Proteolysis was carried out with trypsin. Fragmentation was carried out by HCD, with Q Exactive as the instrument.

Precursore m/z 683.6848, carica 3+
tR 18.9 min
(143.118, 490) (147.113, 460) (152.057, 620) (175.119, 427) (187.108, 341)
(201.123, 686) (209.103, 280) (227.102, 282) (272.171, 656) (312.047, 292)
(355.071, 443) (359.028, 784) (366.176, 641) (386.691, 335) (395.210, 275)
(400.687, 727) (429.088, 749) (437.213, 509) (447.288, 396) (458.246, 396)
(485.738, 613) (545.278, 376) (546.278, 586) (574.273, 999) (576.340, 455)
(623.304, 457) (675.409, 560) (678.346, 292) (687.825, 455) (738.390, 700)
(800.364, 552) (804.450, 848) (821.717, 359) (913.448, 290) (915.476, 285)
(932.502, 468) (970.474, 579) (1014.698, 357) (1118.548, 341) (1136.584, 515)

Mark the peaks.
147.113 y1 | 447.288 y4 | 576.340 y5 | 675.409 y6 | 804.450 y7 | 932.502 y8 | 1136.584 y10 | 738.390 y13(2+) | 366.176 b3 | 437.213 b4 | 574.273 b5 | 800.364 b7 | 400.687 b7(2+) | 913.448 b8 | 970.474 b9 | 485.738 b9(2+) | 623.304 b11(2+) | 687.825 b12(2+) | 915.476 y8-NH3 | 458.246 y8-NH3(2+) | 201.123 a2 | 546.278 a5 | 209.103 internal-HA | 227.102 internal-PE

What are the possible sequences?
DIHAHPELGFQEVETAKK
Est. probability: 0.99
Alternatives: none

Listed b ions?
b3, b4, b5, b7, b8, b9, b11 and b12.

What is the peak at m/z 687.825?
The m/z 687.825 peak is b12(2+), meaning the first 12 residues (DIHAHPELGFQE), charge 2+.